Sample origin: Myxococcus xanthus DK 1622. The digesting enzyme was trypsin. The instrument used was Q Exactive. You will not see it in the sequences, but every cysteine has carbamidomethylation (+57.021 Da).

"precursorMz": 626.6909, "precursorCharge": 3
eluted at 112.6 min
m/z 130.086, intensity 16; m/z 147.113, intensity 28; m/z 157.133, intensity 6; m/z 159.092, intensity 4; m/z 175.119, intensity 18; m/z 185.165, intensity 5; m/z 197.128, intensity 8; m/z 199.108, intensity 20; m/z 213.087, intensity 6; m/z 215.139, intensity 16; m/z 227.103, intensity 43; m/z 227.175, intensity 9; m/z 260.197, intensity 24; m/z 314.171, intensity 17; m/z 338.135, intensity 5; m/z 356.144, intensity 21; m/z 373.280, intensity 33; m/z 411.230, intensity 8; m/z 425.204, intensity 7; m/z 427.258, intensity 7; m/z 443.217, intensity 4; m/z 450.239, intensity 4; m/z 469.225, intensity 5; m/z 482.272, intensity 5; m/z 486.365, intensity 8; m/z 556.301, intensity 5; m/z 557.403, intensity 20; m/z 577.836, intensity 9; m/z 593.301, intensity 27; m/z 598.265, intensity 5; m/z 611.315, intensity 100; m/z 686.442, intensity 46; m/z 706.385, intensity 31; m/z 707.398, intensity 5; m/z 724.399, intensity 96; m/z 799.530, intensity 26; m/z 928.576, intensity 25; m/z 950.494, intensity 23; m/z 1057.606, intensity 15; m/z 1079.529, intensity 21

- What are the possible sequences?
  {"ELRPDLPEELEAILLK": "99%"}

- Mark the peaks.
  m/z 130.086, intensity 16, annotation y1-NH3; m/z 147.113, intensity 28, annotation y1; m/z 157.133, intensity 6, annotation none; m/z 159.092, intensity 4, annotation none; m/z 175.119, intensity 18, annotation none; m/z 185.165, intensity 5, annotation none; m/z 197.128, intensity 8, annotation none; m/z 199.108, intensity 20, annotation internal-PE-CO; m/z 213.087, intensity 6, annotation internal-PD; m/z 215.139, intensity 16, annotation a2; m/z 227.103, intensity 43, annotation internal-PE; m/z 227.175, intensity 9, annotation internal-IL; m/z 260.197, intensity 24, annotation y2; m/z 314.171, intensity 17, annotation internal-LEA; m/z 338.135, intensity 5, annotation internal-PEE-H2O; m/z 356.144, intensity 21, annotation internal-PEE; m/z 373.280, intensity 33, annotation y3; m/z 411.230, intensity 8, annotation b7^2; m/z 425.204, intensity 7, annotation none; m/z 427.258, intensity 7, annotation internal-LEAI; m/z 443.217, intensity 4, annotation internal-ELEA; m/z 450.239, intensity 4, annotation none; m/z 469.225, intensity 5, annotation none; m/z 482.272, intensity 5, annotation internal-LRPD; m/z 486.365, intensity 8, annotation y4; m/z 556.301, intensity 5, annotation none; m/z 557.403, intensity 20, annotation y5; m/z 577.836, intensity 9, annotation y10^2; m/z 593.301, intensity 27, annotation b5-H2O; m/z 598.265, intensity 5, annotation none; m/z 611.315, intensity 100, annotation b5; m/z 686.442, intensity 46, annotation y6; m/z 706.385, intensity 31, annotation b6-H2O; m/z 707.398, intensity 5, annotation none; m/z 724.399, intensity 96, annotation b6; m/z 799.530, intensity 26, annotation y7; m/z 928.576, intensity 25, annotation y8; m/z 950.494, intensity 23, annotation b8; m/z 1057.606, intensity 15, annotation y9; m/z 1079.529, intensity 21, annotation b9

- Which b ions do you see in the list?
  b5, b6, b7, b8 and b9.

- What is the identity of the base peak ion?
  The annotation at m/z 611.315 is b5, which stands for the first 5 residues (ELRPD), charge 1+.

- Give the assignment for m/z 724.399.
  That peak, m/z 724.399, is b6: the first 6 residues (ELRPDL), charge 1+.